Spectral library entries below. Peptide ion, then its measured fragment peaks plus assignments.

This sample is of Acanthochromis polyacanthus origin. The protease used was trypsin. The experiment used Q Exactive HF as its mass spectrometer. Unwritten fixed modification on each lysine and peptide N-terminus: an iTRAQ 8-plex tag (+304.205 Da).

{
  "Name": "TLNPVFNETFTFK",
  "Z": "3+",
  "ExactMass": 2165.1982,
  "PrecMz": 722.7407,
  "ions": [[103.054, 59], [136.076, 504], [139.086, 246], [141.103, 144], [143.100, 248], [145.110, 274], [147.108, 198], [149.117, 170], [157.097, 75], [161.111, 123], [165.117, 60], [167.081, 66], [169.133, 214], [175.119, 123], [201.183, 711], [203.184, 99], [205.190, 280], [212.103, 74], [219.194, 510], [221.128, 176], [221.194, 83], [223.201, 207], [244.091, 91], [249.124, 92], [262.119, 113], [288.202, 109], [305.210, 255, "tag ion"], [327.129, 74], [361.099, 67], [376.245, 114], [388.242, 83], [391.159, 70, "int FNE"], [406.259, 161, "b1"], [418.295, 182], [433.265, 71], [450.313, 59], [451.315, 717, "y1"], [452.328, 89], [453.725, 72], [519.342, 148, "b2"], [546.352, 225], [547.342, 97], [598.383, 250, "y2"], [617.389, 190], [633.385, 1000, "b3"], [695.348, 90], [699.430, 226, "y3"], [720.393, 67], [730.443, 73, "b4"], [777.421, 119], [801.511, 68, "a5"], [823.408, 116], [829.507, 321, "b5"], [834.440, 241], [846.502, 149, "y4"], [880.438, 60], [906.443, 231], [924.453, 147], [976.570, 117, "b6"], [997.504, 160], [1071.516, 130], [1139.611, 84], [1140.583, 69], [1142.514, 62]]
}
Estimated confidence: very high

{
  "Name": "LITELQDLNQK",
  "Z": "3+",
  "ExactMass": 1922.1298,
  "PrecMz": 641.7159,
  "ions": [[101.071, 224, "Q immonium"], [102.055, 242, "E immonium"], [104.053, 66], [129.102, 48], [136.076, 289], [139.086, 255], [141.092, 67], [141.102, 186], [143.100, 400], [145.110, 327], [147.108, 230], [149.116, 237], [157.097, 66], [161.110, 122], [165.117, 151], [175.119, 268], [188.110, 105], [197.128, 113], [201.122, 160], [201.183, 838], [203.183, 153], [205.190, 307], [211.107, 48], [213.086, 60], [219.194, 670], [221.194, 58], [223.200, 257], [226.082, 64], [227.065, 122], [229.116, 47], [231.097, 207], [242.150, 160], [244.093, 213], [257.092, 51], [259.093, 145], [305.210, 394, "tag ion"], [340.150, 70], [357.176, 169, "int LQD"], [376.247, 69], [390.300, 58, "a1"], [417.293, 47], [418.294, 1000, "b1"], [451.315, 824, "y1"], [453.224, 140], [468.270, 58], [531.378, 598, "b2"], [552.360, 47], [562.346, 200, "y2-NH3"], [579.373, 144, "y2"], [614.409, 231, "b3-H2O"], [632.421, 174, "b3"], [676.387, 148, "y3-NH3"], [693.414, 263, "y3"], [743.458, 119, "b4-H2O"], [761.471, 683, "b4"], [762.465, 192], [806.502, 49, "y4"], [811.465, 47], [874.547, 191, "b5"], [921.523, 65, "y5"], [977.446, 254], [979.424, 56], [1117.635, 253, "b7"], [1118.624, 58]]
}
Estimated confidence: very high

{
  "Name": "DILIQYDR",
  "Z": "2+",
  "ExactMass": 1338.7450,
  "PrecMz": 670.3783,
  "ions": [[101.071, 78, "Q immonium"], [101.088, 46], [110.072, 42], [112.087, 101, "R-NH3 immonium"], [136.076, 236, "Y immonium"], [139.087, 147], [141.093, 49], [141.103, 149], [143.100, 268], [145.110, 243], [147.108, 208], [149.116, 139], [157.096, 67], [158.092, 132, "y1-NH3"], [159.104, 57], [160.088, 88], [161.111, 173], [162.094, 91], [165.118, 110], [166.101, 78], [175.119, 1000, "y1"], [187.089, 62], [191.109, 76], [201.183, 836], [203.184, 150], [205.190, 288], [219.194, 425], [221.194, 85], [223.201, 128], [242.150, 48], [255.086, 81], [257.092, 60], [273.119, 76, "y2-NH3"], [305.210, 194, "tag ion"], [342.201, 63], [376.244, 72], [418.294, 98], [419.239, 50], [420.237, 800, "b1"], [434.254, 85], [435.236, 49], [436.182, 69, "y3-NH3"], [451.316, 221], [453.207, 60, "y3"], [487.314, 49], [533.321, 205, "b2"], [564.245, 44, "y4-NH3"], [564.401, 44], [581.268, 74, "y4"], [646.406, 280, "b3"], [694.351, 100, "y5"], [759.490, 116, "b4"], [807.434, 139, "y6"], [887.556, 66, "b5"], [920.519, 373, "y7"], [1018.518, 47], [1034.562, 138], [1035.548, 594], [1121.559, 83], [1191.638, 66], [1193.655, 65], [1195.650, 167], [1198.639, 41], [1199.655, 99]]
}
Estimated confidence: very high

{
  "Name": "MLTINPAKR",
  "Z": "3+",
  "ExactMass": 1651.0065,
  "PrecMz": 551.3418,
  "ions": [[101.088, 48], [104.053, 56, "M immonium"], [105.095, 42], [110.072, 445], [112.087, 41, "R-NH3 immonium"], [130.068, 44], [139.086, 200], [141.092, 39], [141.102, 145], [143.100, 350], [145.110, 264], [147.108, 206], [149.116, 161], [157.097, 177], [159.104, 96], [160.088, 40], [161.111, 370], [162.094, 53], [163.098, 56], [163.111, 50], [165.117, 177], [166.102, 59], [175.119, 441, "y1"], [187.144, 40], [188.151, 35], [192.158, 38], [201.183, 1000], [203.183, 55], [205.190, 306], [212.764, 49], [215.140, 43], [217.138, 94], [219.194, 496], [221.195, 33], [223.201, 143], [228.134, 38], [245.132, 30], [305.210, 232, "tag ion"], [323.220, 53], [329.181, 34, "int TIN"], [346.182, 32], [376.253, 37], [408.253, 47, "a1"], [418.296, 48], [436.252, 396, "b1"], [451.315, 111], [549.332, 198, "b2"], [606.359, 41], [632.374, 132, "b3-H2O"], [650.383, 159, "b3"], [674.910, 37], [758.481, 40, "y4-NH3"], [775.506, 233, "y4"], [877.508, 57, "b5"], [889.544, 106, "y5"], [1002.624, 37, "y6"], [1043.605, 59], [1103.691, 43, "y7"], [1216.763, 44, "y8"], [1347.798, 41]]
}
Estimated confidence: very high

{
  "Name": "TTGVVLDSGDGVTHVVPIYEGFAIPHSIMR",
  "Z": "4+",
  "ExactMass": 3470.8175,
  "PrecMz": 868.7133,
  "ions": [[102.055, 48, "E immonium"], [110.072, 214, "H immonium"], [136.076, 259, "Y immonium"], [139.086, 42], [143.100, 83], [145.110, 76], [147.108, 55], [149.116, 52], [157.097, 31, "int GV"], [161.111, 44], [166.061, 37], [175.119, 119, "y1"], [177.102, 33, "int GF-CO"], [183.149, 94, "int PI-CO"], [201.183, 192], [203.184, 34], [205.097, 42, "int GF"], [205.190, 72], [211.143, 74, "int PI"], [219.194, 145], [223.200, 70], [232.141, 67], [235.119, 123, "int PH"], [239.114, 46, "int TH"], [276.134, 53, "int GFA"], [293.112, 70, "int YE"], [305.211, 62, "tag ion"], [322.174, 49, "y5²⁺"], [338.181, 63, "int VTH"], [350.134, 78, "int YEG"], [361.692, 31, "y6-H2O²⁺"], [370.697, 140, "y6²⁺"], [374.204, 44, "int PIY"], [406.257, 59, "b1"], [418.293, 33], [419.241, 34, "y3"], [437.252, 36, "int VTHV"], [451.316, 69], [503.253, 46, "int PIYE"], [506.275, 135, "y4"], [560.268, 49, "int PIYEG"], [564.325, 60, "b3"], [635.407, 32, "a4"], [643.337, 71, "y5"], [663.395, 162, "b4"], [723.362, 55, "y6-NH3"], [740.387, 1000, "y6"], [762.464, 136, "b5"], [813.424, 36, "b14-H2O²⁺"], [822.431, 57, "b14²⁺"], [853.471, 126, "y7"], [871.964, 89, "b15²⁺"], [875.553, 48, "b6"], [921.499, 177, "b16²⁺"], [924.508, 122, "y8"], [990.582, 80, "b7"], [1026.569, 55, "b18²⁺"], [1071.579, 54, "y9"], [1128.596, 96, "y10"], [1201.124, 32, "b21²⁺"], [1249.653, 44, "b10"], [1257.635, 36, "y11"], [1420.705, 31, "y12"], [1630.824, 41, "y14"]]
}
Estimated confidence: very high